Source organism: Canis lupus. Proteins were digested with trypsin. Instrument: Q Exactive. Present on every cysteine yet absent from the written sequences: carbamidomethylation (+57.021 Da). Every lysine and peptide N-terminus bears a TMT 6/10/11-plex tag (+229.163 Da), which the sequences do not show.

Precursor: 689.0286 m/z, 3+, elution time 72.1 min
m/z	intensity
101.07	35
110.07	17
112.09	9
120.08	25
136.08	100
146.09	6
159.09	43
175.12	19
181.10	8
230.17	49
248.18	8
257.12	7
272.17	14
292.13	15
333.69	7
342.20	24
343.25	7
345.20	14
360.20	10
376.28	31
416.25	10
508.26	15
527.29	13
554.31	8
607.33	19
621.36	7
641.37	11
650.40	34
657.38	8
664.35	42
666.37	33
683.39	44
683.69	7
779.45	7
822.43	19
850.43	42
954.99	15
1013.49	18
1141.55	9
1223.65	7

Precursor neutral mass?
The expression (m/z − 1.00728) × 3 evaluates to 2064.064 Da.

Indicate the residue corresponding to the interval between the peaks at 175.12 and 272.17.
Here the gap is 97.05, a match for proline (P) with its residue mass of 97.05.

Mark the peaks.
175.12: y1; 272.17: y2; 683.39: y6; 342.20: y6++; 345.20: b1; 508.26: b2; 607.33: b3; 664.35: b4; 850.43: b5; 1013.49: b6; 1141.55: b7; 666.37: y6-NH3; 333.69: y6-NH3++; 779.45: y7-NH3; 822.43: a5; 257.12: internal-QQ; 292.13: internal-YQ; 101.07: imm Q; 112.09: imm R-NH3; 136.08: imm Y; 159.09: imm W; 230.17: intact tag

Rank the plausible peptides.
  DYVGWYQQLPGTRPR (90%)

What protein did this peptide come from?
Ig-like domain-containing protein (A0A8C0NZZ3), residues 87 to 101 (not unique: other genes encoding it, 5).

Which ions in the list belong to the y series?
y1, y2 and y6.

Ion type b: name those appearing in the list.
b1, b2, b3, b4, b5, b6 and b7.